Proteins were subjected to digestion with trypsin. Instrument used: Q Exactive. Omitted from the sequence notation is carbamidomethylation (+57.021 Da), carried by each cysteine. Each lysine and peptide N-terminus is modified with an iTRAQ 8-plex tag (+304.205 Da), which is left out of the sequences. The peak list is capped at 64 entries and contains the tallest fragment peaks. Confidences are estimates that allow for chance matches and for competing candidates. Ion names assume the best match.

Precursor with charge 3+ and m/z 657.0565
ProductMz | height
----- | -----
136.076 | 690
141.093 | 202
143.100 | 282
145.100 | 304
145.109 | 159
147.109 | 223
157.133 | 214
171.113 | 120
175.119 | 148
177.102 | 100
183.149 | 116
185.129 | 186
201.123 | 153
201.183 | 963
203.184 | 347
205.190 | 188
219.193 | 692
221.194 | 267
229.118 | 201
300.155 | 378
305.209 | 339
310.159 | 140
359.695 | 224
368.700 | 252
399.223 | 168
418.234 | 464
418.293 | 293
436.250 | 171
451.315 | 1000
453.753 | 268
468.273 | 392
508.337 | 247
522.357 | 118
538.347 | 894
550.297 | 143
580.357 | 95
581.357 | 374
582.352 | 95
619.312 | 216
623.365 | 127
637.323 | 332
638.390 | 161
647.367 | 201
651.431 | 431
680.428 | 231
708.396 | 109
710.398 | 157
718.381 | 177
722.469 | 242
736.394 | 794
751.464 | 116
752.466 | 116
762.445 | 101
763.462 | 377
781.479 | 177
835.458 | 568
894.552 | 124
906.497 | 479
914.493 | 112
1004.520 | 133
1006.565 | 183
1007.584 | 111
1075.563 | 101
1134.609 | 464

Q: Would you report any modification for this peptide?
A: None to report.

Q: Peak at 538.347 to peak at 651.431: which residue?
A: A difference of 113.084 is observed; it matches leucine or isoleucine (L/I), residue mass 113.084.

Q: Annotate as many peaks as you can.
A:
ion	m/z
y1 +K	451.32
y2 +S	538.35
y3 +I	651.43
y4 +A	722.47
b1 +M	436.25
b2 +N	550.30
b3 +S	637.32
b4 +V	736.39
b5 +V	835.46
b6 +A	906.50
b8 +LD	1134.61
b3-H2O	619.31
b4-H2O	718.38
a4	708.40
ALD internal	300.16
VALD internal	399.22
tag ion	305.21

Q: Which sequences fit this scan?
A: MNSVVALDLAISK
Probability: 0.99
Competing matches: none
Probably co-isolated: YLVTLYGFSDGK (3+, m/z 657.71): y2 508.34, b2 581.36, y3 623.37, b3 680.43, y4 710.40, b5 894.55